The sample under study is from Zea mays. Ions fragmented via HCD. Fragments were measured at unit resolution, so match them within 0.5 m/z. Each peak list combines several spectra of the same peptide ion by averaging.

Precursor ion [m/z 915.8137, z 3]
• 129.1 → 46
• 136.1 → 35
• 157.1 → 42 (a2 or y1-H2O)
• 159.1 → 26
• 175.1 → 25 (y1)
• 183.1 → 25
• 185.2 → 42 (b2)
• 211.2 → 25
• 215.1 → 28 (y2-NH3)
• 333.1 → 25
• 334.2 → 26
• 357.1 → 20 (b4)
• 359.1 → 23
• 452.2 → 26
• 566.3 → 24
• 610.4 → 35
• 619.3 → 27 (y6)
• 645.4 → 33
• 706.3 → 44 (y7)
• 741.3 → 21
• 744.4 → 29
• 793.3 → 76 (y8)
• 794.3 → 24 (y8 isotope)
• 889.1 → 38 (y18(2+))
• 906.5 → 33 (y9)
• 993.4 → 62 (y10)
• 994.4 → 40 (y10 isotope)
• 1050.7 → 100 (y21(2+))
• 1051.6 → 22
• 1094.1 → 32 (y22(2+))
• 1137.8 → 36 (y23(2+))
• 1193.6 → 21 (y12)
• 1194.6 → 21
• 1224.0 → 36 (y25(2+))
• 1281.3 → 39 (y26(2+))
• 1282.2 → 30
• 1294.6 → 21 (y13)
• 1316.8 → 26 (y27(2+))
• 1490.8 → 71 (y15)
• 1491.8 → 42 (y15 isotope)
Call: IADGDSSPLLTGKPVTSLSLSSGTTQGR (prob. 99%)
Modified residues: none; Molecular formula: C115H197N33O44; Order not fixed by the main ion series: P8-L10, T11-K13, P14-V15, S17-L18, G23-G27